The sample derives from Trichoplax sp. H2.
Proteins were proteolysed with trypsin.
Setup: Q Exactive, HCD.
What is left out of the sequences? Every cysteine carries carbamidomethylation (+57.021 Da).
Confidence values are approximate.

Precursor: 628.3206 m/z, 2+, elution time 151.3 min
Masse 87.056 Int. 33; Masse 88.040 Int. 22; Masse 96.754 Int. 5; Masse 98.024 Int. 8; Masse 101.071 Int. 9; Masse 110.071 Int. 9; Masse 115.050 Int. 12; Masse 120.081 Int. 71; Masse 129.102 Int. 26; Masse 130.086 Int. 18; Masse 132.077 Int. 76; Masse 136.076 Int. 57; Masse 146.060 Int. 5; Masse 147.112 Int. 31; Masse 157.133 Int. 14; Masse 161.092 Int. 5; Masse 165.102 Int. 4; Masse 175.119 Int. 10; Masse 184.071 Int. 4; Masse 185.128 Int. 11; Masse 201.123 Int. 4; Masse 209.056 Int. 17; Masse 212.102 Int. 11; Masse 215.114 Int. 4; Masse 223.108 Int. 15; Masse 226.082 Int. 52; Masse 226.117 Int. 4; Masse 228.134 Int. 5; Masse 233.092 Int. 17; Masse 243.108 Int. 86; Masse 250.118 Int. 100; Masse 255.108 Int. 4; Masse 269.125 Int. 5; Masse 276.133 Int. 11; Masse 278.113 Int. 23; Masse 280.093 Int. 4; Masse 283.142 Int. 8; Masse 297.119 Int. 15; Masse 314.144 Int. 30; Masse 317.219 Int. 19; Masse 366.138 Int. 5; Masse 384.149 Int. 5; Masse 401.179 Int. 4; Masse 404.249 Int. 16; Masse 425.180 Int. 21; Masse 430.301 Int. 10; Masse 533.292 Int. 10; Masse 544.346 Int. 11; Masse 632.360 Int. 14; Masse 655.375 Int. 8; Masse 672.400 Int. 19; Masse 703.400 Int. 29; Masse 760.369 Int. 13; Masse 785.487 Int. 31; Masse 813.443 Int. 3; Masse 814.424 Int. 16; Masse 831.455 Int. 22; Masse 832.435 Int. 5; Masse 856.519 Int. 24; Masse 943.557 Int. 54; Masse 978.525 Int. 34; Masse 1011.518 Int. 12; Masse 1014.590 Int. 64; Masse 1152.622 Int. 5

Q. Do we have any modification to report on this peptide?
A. Negative.

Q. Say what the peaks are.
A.
y1 +K: 147.112
y4 +TGV: 404.249
y5 +E: 533.292
y6 +V: 632.360
y7 +A: 703.400
y8 +Q: 831.455
y9 +F: 978.525
b2 +NY: 278.113
b3 +F: 425.180
y1-H2O: 129.102
y1-NH3: 130.086
y8-H2O: 813.443
y8-NH3: 814.424
a1: 87.056
a2: 250.118
imm. Q: 101.071
imm. F: 120.081
imm. Y: 136.076

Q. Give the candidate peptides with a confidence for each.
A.
1) NYFQAVETGVK, probability 0.99

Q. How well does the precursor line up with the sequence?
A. Calculation gives m/z 628.3195, hence an error of +1.7 ppm.

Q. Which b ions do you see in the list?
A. b2 and b3.

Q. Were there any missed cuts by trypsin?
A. None were missed.